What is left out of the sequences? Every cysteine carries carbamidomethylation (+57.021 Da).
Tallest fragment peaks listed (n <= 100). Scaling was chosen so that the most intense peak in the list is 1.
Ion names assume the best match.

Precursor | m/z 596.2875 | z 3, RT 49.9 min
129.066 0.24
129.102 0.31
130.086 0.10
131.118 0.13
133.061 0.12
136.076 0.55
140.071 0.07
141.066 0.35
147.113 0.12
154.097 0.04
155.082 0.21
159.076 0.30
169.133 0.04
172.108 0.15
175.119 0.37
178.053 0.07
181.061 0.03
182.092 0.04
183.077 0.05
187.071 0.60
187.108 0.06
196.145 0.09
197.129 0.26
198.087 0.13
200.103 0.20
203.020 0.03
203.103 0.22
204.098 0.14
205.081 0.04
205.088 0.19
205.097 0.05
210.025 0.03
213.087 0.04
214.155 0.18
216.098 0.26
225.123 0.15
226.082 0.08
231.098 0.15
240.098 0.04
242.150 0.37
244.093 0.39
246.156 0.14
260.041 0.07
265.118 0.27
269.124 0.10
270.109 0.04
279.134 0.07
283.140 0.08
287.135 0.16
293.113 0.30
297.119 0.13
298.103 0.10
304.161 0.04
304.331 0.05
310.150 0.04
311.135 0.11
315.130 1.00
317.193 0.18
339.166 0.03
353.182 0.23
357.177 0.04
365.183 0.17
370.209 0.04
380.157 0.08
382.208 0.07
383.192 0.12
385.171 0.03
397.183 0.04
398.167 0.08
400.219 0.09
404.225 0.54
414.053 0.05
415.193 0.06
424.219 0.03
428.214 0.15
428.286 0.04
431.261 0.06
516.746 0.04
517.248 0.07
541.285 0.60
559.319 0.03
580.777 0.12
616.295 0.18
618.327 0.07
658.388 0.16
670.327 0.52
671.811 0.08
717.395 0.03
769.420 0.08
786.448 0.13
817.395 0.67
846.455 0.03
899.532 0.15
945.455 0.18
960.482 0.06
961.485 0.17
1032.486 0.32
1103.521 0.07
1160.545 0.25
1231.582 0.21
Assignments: y1 +R = 175.119; y2 +A = 246.156; y3 +A = 317.193; y4 +S = 404.225; y5 +H = 541.285; y6 +E = 670.327; y7 +F = 817.395; y8 +Q = 945.455; y9 +S = 1032.486; y9^2 = 516.746; y10 +A = 1103.521; y11 +G = 1160.545; y11^2 = 580.777; y12 +A = 1231.582; y12^2 = 616.295; b2 +AD = 187.071; b3 +Q = 315.130; b4 +L = 428.214; y13-NH3^2 = 671.811; b3-H2O = 297.119; b3-NH3 = 298.103; a2 = 159.076; a3 = 287.135; a4 = 400.219; internal AG = 129.066; internal QA-CO = 172.108; internal SQ-H2O = 198.087; internal QA = 200.103; internal QL-CO = 214.155; internal SQ = 216.098; internal QL = 242.150; internal DQ = 244.093; internal DQL = 357.177; internal QLQ = 370.209
Proposed peptides:
* ADQLQAGASQFEHSAAR [near certain]
Modifications: none
Theoretical neutral mass: 1785.8394 Da
Stretches of unproven order: A1-D2

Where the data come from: Peptides were produced with trypsin as the protease. Spectra were acquired on Q Exactive.